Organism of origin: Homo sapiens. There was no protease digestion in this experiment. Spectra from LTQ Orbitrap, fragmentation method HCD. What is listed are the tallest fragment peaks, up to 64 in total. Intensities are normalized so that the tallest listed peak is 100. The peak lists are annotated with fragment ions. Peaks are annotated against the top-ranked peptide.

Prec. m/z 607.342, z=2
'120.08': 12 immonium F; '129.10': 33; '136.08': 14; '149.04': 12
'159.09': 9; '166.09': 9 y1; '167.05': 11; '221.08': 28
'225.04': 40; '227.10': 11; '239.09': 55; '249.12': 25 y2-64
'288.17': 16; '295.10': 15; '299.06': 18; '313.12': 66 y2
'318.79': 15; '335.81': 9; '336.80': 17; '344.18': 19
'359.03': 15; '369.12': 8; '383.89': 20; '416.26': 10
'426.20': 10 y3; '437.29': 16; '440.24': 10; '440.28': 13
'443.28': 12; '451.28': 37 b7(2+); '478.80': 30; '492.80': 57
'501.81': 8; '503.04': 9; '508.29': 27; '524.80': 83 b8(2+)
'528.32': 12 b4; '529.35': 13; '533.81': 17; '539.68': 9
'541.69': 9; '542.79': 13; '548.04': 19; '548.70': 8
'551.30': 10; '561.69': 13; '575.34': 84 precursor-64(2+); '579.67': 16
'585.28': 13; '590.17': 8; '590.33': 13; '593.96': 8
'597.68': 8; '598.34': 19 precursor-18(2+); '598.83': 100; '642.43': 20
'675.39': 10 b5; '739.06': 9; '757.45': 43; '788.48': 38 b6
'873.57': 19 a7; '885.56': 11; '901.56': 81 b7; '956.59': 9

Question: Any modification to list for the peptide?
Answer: Yes. Mods: oxidation on M8.

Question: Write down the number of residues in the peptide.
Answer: It contains 9 residues.

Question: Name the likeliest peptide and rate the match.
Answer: {"KRKDFLIM[Oxidation]F": "high, 99%"}

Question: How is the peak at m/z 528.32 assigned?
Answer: The ion at m/z 528.32 is b4, corresponding to the first 4 residues (KRKD), charge 1+.

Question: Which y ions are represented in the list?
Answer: y1, y2 and y3.

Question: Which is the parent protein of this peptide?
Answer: Ceramide synthase 5 (CERS5, Q8N5B7), residues 210 to 218.

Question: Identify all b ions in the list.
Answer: b4, b5, b6, b7 and b8.